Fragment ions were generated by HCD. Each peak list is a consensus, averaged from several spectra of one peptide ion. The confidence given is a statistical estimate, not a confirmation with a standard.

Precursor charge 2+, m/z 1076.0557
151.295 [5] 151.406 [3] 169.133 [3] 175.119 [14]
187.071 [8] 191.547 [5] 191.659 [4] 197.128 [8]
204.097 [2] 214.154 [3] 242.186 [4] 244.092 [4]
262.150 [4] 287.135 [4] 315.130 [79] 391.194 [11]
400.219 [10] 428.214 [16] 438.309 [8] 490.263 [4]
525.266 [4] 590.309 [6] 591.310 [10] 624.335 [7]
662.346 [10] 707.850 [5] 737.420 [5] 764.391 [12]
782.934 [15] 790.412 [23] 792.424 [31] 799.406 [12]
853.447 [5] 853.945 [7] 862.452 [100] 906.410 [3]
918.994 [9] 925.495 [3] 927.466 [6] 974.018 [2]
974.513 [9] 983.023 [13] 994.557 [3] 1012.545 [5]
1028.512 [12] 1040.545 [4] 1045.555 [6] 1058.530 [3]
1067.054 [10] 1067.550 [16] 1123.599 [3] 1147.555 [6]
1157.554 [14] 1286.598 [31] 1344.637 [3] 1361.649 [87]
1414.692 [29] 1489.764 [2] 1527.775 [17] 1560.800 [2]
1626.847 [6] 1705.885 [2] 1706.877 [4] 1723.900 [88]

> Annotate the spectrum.
mz,ion
175.119,y1 +R
391.194,y3 +SE
490.263,y4 +V
591.310,y5 +T
662.346,y6 +A
799.406,y7 +H
927.466,y8 +Q
1028.512,y9 +T
1157.554,y10 +E
1286.598,y11 +E
1414.692,y12 +K
707.850,y12(2+)
1527.775,y13 +L
764.391,y13(2+)
1626.847,y14 +V
1723.900,y15 +P
862.452,y15(2+)
918.994,y16(2+) +I
983.023,y17(2+) +Q
1040.545,y18(2+) +D
187.071,b2 +AD
315.130,b3 +Q
428.214,b4 +I
525.266,b5 +P
624.335,b6 +V
737.420,b7 +L
994.557,b9 +KE
1123.599,b10 +E
1489.764,b13 +TQH
1560.800,b14 +A
1705.885,y15-H2O
1706.877,y15-NH3
853.447,y15-H2O(2+)
853.945,y15-NH3(2+)
974.018,y17-H2O(2+)
974.513,y17-NH3(2+)
287.135,a3
400.219,a4
1067.054,p-H2O(2+)
1067.550,p-NH3(2+)
169.133,int PV-CO
197.128,int PV
242.186,int LK
244.092,int DQ
438.309,int PVLK

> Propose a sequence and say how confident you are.
ADQIPVLKEETQHATVSER
How sure: 0.99

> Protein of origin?
Tail-specific protease (prc, P23865), residues 29 to 47.

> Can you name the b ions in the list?
b2, b3, b4, b5, b6, b7, b9, b10, b13 and b14.

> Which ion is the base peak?
m/z 862.452 is y15(2+): the last 15 residues (PVLKEETQHATVSER), charge 2+.